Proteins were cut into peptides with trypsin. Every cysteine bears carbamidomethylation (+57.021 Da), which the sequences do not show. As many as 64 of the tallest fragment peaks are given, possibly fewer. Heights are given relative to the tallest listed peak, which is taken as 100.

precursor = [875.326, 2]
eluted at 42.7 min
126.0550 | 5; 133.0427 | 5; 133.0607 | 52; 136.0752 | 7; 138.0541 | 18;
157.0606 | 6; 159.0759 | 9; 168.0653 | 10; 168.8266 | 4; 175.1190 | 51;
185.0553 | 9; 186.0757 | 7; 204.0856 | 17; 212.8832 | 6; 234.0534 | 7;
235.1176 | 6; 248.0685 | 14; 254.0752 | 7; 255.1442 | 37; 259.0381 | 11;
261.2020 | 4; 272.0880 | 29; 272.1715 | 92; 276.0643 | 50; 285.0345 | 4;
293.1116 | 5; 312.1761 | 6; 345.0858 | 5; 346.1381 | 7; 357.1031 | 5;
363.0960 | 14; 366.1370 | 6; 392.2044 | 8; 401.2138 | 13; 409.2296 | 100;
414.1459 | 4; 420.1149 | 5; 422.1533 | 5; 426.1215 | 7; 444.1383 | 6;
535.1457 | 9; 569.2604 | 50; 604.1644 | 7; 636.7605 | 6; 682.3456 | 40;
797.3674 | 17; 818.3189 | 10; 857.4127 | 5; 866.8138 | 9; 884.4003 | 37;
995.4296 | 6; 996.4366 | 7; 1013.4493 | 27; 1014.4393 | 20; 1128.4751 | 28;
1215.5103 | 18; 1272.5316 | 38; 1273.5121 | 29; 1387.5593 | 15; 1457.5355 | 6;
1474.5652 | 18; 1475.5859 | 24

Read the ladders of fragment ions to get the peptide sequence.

Precursor m/z = 875.326, charge = 2+, neutral mass = 1748.637 Da.

y-ion ladder, read starting at the C-terminus, from H2O plus a proton (19.018):
y1 175.1190: +156.1012 = R
y2 312.1761: +137.0571 = H
y3 409.2296: +97.0535 = P
y4 569.2604: +160.0308 = C(+57.02)
y5 682.3456: +113.0852 = L/I
y6 797.3674: +115.0218 = D
y7 884.4003: +87.0329 = S
y8 1013.4493: +129.0490 = E
y9 1128.4751: +115.0258 = D
y10 1215.5103: +87.0352 = S
y11 1272.5316: +57.0213 = G
y12 1387.5593: +115.0277 = D
Gap between the last y ion and the whole peptide (MH+): 362.09 = unidentified residues

Starting from a proton (1.007), the b series reads from the N-terminus:
b2 276.0643: +275.0570 = a mass that would fit C(+57.02) + D
b3 363.0960: +87.0317 = S
b5 535.1457: +172.0497 = a mass that would fit D + G

So far the sequence reads (275.0570 Da)SDGSDESDLCPHR, with masses in place of the unread parts. L stands for leucine or isoleucine, which have the same mass.

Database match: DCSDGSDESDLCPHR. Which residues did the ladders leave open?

275.0570: DC(cam), 275.058 by calculation
The peptide's calculated mass is 1748.637 Da.

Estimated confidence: confident
Identified fragments: y1 +R = 175.1190 | y2 +H = 312.1761 | y3 +P = 409.2296 | y4 +C = 569.2604 | y5 +L = 682.3456 | y6 +D = 797.3674 | y7 +S = 884.4003 | y8 +E = 1013.4493 | y9 +D = 1128.4751 | y10 +S = 1215.5103 | y11 +G = 1272.5316 | y11^2 = 636.7605 | y12 +D = 1387.5593 | y13 +S = 1474.5652 | b2 +DC = 276.0643 | b3 +S = 363.0960 | b5 +DG = 535.1457 | y3-NH3 = 392.2044 | y8-H2O = 995.4296 | y8-NH3 = 996.4366 | y13-NH3 = 1457.5355 | b3-H2O = 345.0858 | b6-H2O = 604.1644 | a2 = 248.0685 | prec-NH3^2 = 866.8138 | int PH = 235.1176 | int CSDG = 420.1149 | Imm-C(cam) = 133.0427